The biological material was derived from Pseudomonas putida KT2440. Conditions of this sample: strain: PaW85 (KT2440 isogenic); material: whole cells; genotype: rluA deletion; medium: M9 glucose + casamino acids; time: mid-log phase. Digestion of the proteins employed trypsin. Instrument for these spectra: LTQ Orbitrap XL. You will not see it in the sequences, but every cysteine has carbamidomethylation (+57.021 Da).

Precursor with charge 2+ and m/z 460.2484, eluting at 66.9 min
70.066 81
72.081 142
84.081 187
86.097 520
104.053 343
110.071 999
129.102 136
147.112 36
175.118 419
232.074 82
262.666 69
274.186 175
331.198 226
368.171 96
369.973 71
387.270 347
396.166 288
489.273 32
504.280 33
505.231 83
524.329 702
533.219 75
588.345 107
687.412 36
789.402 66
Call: [Gln->pyro-Glu]-QFHHLVR
Match probability: 99%
Modifications: cyclisation to pyroglutamate on the N-terminus
Intensity explained: 77%
Bond coverage: 5 of 6
Source protein: UDP-N-acetylmuramate--L-alanyl-gamma-D-glutamyl-meso-2,6-diaminoheptandioate ligase (mpl, Q88QE7)
Taxon: Pseudomonas putida
Neutral mass: 918.482 Da
Ion assignments:
70.066 81 ?
72.081 142 V immonium
84.081 187 ?
86.097 520 L/I immonium
104.053 343 ?
110.071 999 H immonium
129.102 136 ?
147.112 36 ?
175.118 419 y1
232.074 82 ?
262.666 69 y4 2+
274.186 175 y2
331.198 226 y5 2+
368.171 96 a3
369.973 71 ?
387.270 347 y3
396.166 288 b3
489.273 32 ?
504.280 33 ?
505.231 83 a4
524.329 702 y4
533.219 75 b4
588.345 107 ?
687.412 36 ?
789.402 66 ?